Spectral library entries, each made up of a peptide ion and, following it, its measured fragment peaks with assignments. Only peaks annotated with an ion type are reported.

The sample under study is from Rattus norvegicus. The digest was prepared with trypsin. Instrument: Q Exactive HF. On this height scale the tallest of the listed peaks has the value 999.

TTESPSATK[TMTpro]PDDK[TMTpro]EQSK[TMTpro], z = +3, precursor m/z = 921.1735
175.108	53	a2
185.092	69	b2-H2O
203.103	67	b2
305.214	105	cleaved tag
314.134	56	b3-H2O
401.166	30	b4-H2O
419.177	38	b4
451.320	80	y1
538.352	68	y2
666.411	51	y3
789.480	39	int(PSATK[TMTpro])
795.450	41	y4
1189.638	52	b9-H2O
1207.648	144	b9
1227.755	242	y5
1342.783	214	y6
1419.732	49	b11
1534.757	75	b12
1554.861	547	y8
1987.161	103	y9
2088.209	123	y10
2096.102	53	b14
2246.275	47	y12
2343.332	563	y13
2430.361	223	y14
2559.405	126	y15
2761.501	999	prec
Estimated probability: 0.99

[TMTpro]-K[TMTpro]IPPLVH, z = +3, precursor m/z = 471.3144
110.071	551	imm H
156.077	999	y1
183.149	20	int(IP-CO)
195.113	18	int(PP)
211.144	20	int(IP)
237.135	37	y2-H2O
255.145	118	y2
305.214	43	cleaved tag
308.198	78	int(IPP)
407.265	62	int(PPLV)
465.282	18	y4
562.334	92	y5
709.522	50	a1
737.516	312	b1
822.605	127	a2
850.600	897	b2
919.658	22	a3
947.653	115	b3
1129.795	170	a5
1157.789	250	b5
1228.863	23	a6
1256.864	32	b6
1411.929	20	prec
Estimated probability: 0.85